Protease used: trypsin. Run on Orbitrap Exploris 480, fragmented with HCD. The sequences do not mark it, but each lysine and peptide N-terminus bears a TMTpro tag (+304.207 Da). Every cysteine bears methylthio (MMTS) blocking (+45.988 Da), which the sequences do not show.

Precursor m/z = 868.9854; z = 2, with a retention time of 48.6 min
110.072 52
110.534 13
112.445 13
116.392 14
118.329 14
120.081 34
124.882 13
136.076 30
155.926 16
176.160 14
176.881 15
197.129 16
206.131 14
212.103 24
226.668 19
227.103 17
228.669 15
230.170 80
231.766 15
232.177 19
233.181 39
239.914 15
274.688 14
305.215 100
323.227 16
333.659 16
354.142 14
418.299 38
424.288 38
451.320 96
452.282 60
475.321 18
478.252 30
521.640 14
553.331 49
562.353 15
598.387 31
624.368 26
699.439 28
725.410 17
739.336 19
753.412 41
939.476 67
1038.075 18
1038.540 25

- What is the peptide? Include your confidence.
  FTAEGEVTFK
ID confidence: 99%

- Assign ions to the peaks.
  120.081: F immonium
305.215: tag ion
424.288: a1
451.320: y1
452.282: b1
553.331: b2
598.387: y2
624.368: b3
699.439: y3
753.412: b4
939.476: b6
1038.540: b7

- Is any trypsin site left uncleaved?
  Missed cleavages: none.